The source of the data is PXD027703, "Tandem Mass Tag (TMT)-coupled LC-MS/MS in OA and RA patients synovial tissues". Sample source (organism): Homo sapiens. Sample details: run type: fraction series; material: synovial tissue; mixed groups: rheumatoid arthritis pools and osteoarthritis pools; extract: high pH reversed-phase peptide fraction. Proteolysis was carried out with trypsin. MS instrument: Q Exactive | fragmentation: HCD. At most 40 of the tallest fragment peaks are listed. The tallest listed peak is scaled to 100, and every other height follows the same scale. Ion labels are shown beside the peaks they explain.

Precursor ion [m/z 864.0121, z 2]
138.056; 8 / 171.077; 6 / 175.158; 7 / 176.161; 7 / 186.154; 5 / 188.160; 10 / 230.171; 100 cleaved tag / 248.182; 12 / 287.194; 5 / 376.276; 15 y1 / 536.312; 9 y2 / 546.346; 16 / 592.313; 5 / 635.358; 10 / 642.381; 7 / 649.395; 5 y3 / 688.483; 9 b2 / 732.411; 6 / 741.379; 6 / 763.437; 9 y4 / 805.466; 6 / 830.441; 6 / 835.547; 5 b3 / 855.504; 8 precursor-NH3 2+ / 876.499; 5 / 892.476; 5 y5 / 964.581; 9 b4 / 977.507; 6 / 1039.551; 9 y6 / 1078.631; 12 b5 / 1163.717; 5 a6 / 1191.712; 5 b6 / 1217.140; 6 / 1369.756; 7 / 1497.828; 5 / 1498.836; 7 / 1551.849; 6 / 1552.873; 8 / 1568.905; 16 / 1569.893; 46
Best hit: [TMT6plex]-TK[TMT6plex]FENLC[Carbamidomethyl]K[TMT6plex] (0.99)
Formula: C69[13C]12H134N15[15N]3O20S
Calculated mass: 1726.0056 Da
Error: +2.3 ppm
Bonds covered: 6 of 7
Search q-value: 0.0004
Neutral mass: 1726.010 Da